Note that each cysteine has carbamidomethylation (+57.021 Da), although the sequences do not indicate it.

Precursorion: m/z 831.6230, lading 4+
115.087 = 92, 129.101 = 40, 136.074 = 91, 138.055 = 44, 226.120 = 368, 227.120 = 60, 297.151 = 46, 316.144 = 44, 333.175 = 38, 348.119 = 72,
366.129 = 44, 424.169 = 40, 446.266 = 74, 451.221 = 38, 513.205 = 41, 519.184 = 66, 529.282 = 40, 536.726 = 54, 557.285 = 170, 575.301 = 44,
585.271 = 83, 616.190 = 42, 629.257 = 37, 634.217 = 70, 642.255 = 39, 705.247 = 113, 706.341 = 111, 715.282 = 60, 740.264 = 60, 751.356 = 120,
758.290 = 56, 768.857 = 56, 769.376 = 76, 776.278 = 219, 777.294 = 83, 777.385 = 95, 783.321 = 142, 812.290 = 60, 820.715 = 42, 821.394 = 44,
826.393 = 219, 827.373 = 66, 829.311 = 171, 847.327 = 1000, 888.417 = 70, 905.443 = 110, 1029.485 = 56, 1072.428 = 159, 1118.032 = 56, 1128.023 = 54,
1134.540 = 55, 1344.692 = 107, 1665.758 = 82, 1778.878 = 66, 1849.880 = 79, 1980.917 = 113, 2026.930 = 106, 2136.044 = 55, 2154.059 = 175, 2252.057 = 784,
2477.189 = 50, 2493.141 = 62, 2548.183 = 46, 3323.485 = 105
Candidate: AM[Oxidation]DGQDAAAPQPGAPPHPSS[Phospho]PLTQQAMELEGK (65%); else AM[Oxidation]DGQDAAAPQPGAPPHPS[Phospho]SPLTQQAMELEGK (20%)
Same sequence; the site is what is uncertain.
Peak identities, assuming the first:
m/z 129.101: y1-H2O
m/z 226.120: internal-PQ
m/z 316.144: y3-NH3
m/z 333.175: y3
m/z 446.266: y4
m/z 519.184: b5
m/z 557.285: y5-H2O
m/z 575.301: y5
m/z 634.217: b6
m/z 705.247: b7
m/z 706.341: y6
m/z 751.356: y21+++
m/z 758.290: b8-H2O
m/z 776.278: b8
m/z 777.385: y7
m/z 826.393: y23+++
m/z 827.373: precursor-NH3++++
m/z 829.311: b9-H2O
m/z 847.327: b9
m/z 888.417: y8-NH3
m/z 905.443: y8
m/z 1072.428: b11
m/z 1118.032: y21-NH3++
m/z 1134.540: y10
m/z 1344.692: y12
m/z 2026.930: y18
m/z 2154.059: y21-H3PO4
m/z 2252.057: y21
m/z 2477.189: y23
m/z 2548.183: y24
m/z 3323.485: precursor

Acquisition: Sample conditions: organism: Hordeum vulgare; strain: Golden Promise; material: embryo; extract: phosphopeptide enrichment (HAMMOC, titania). Cleavage enzyme: trypsin. The instrument was TripleTOF 5600.